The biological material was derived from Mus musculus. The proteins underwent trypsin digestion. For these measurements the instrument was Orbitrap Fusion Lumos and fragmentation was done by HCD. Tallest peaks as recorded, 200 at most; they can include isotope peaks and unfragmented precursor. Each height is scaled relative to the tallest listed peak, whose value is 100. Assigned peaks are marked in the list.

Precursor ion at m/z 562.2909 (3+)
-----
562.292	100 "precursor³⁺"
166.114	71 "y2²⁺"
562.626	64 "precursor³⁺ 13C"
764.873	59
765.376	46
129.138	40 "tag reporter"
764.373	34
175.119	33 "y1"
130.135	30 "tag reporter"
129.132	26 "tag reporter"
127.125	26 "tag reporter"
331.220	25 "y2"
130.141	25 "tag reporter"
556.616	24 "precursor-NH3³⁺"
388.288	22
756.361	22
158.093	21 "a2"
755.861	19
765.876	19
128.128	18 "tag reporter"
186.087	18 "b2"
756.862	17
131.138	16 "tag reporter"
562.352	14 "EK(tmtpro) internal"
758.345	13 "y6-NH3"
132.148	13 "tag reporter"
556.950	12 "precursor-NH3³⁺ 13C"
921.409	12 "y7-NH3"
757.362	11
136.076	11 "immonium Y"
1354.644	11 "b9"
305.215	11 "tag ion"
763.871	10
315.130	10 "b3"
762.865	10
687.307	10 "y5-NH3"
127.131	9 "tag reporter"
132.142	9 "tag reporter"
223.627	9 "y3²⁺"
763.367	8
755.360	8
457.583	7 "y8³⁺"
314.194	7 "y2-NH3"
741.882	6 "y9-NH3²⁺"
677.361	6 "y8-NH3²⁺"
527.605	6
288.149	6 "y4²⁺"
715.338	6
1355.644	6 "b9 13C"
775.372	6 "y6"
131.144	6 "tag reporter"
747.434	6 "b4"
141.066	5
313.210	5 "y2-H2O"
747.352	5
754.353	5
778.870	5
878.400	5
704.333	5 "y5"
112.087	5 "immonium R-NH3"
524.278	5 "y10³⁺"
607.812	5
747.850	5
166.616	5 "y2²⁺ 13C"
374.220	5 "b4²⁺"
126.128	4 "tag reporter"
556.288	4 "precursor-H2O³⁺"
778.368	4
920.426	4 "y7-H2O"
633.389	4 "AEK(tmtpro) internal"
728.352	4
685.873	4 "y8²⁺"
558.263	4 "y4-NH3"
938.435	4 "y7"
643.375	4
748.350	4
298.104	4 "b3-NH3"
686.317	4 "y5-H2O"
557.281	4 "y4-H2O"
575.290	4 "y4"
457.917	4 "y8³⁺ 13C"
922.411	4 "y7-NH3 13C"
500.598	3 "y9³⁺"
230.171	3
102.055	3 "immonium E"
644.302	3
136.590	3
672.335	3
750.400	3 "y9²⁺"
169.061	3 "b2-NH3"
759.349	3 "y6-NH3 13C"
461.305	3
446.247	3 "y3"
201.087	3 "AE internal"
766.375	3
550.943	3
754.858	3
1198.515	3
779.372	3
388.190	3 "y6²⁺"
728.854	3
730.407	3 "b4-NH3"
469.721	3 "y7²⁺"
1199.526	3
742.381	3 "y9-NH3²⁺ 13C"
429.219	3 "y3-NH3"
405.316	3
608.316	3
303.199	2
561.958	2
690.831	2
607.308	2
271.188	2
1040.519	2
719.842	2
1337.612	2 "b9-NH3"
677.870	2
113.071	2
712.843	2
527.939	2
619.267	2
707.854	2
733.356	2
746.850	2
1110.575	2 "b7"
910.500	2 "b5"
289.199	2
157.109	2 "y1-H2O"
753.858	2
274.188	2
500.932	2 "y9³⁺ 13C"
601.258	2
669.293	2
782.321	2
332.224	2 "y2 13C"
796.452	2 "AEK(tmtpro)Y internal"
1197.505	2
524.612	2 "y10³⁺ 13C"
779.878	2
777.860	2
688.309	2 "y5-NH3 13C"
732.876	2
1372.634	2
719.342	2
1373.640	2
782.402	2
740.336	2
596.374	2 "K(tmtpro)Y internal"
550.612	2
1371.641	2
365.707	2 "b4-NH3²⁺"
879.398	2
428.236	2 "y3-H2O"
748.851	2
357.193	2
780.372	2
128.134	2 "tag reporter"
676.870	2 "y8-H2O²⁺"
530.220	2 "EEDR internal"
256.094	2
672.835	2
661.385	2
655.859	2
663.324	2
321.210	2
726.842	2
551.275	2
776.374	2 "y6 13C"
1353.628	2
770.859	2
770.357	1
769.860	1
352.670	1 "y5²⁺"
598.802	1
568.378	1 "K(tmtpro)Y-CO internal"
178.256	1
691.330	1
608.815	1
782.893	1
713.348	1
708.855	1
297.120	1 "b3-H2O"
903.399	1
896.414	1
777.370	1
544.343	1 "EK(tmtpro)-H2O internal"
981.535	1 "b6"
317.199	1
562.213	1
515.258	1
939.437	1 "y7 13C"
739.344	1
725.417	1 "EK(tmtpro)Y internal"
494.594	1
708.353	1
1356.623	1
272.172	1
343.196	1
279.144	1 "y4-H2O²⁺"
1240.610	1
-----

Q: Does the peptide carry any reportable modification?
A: Yep: a TMTpro tag on K4.

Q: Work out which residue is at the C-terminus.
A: R (arginine).

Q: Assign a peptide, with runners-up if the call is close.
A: NAEK(tmtpro)YAEEDRR 99%